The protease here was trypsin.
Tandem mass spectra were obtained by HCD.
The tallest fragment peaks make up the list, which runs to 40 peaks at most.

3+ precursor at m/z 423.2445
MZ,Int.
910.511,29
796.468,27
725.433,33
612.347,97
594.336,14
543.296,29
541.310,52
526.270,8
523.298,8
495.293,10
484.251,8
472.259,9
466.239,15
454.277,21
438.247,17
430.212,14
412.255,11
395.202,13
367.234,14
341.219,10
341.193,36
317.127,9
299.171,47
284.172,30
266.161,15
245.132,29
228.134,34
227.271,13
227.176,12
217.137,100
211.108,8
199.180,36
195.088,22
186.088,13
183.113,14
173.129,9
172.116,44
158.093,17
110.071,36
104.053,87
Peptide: MLLNALASLGHK
Est. probability: 99%
Chemical formula: C56H98N16O15S | Calculated monoisotopic mass: 1266.7118 Da | Precursor mass error: -0.1 ppm | Cleavages seen: 9 of 11 | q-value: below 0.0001 | Observed mass: 1266.712 Da | Residues the ladder does not order: M1-L2, H11-K12
Interpreted peaks: 104.053 -> M immonium; 110.071 -> H immonium; 158.093 -> int. NA-CO; 186.088 -> int. NA; 195.088 -> int. GH; 199.180 -> int. LL-CO; 217.137 -> a2+; 227.176 -> int. LL; 228.134 -> int. LN; 245.132 -> b2+; 266.161 -> y2-H2O+; 284.172 -> y2+; 299.171 -> int. LNA; 341.193 -> y3+; 341.219 -> int. LLN; 395.202 -> int. SLGH; 412.255 -> int. LLNA; 454.277 -> y4+; 472.259 -> b4+; 523.298 -> y5-H2O+; 526.270 -> b5-NH3+; 541.310 -> y5+; 543.296 -> b5+; 594.336 -> y6-H2O+; 612.347 -> y6+; 725.433 -> y7+; 796.468 -> y8+; 910.511 -> y9+